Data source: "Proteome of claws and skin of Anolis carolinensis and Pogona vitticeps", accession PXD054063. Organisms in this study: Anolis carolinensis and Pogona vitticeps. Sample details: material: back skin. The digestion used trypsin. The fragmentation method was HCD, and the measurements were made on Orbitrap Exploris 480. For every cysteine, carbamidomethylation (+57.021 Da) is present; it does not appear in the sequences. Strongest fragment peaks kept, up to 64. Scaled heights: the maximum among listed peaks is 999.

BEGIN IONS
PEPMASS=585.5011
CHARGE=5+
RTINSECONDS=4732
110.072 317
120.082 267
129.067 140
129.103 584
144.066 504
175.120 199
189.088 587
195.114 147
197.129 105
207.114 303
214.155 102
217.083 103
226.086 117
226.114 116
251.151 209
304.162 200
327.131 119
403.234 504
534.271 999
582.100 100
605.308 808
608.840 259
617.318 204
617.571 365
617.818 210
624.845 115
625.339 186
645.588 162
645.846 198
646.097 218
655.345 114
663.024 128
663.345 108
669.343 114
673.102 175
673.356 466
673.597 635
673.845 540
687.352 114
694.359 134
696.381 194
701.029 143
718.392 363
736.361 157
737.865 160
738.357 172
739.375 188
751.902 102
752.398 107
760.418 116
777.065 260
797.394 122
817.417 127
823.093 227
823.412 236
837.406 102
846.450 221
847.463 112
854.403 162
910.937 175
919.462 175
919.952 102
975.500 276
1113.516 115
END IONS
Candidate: DTQLHLDDALRGQEDLKEQLAMVER - confident, 99%
Elemental formula: C122H203N37O44S; Precursor mass error: +6.3 ppm; Share of listed intensity explained: 43%; Backbone bonds with an ion: 15 of 24; Order not fixed by the main ion series: D1-T2, Q3-H5, D8-R11, G12-D15
Fragment ions: imm H = 110.072; y1 = 175.120; a2 = 189.088; b2 = 217.083; int. LH = 251.151; y2 = 304.162; b3-H2O = 327.131; y3 = 403.234; y4 = 534.271; parent-NH3^5 = 582.100; y5 = 605.308; y10++ = 608.840; y18+++ = 701.029; y6 = 718.392; y19+++ = 739.375; y20+++ = 777.065; b21+++ = 797.394; y14++ = 823.412; y7 = 846.450; b15++ = 854.403; b16++ = 910.937; y8 = 975.500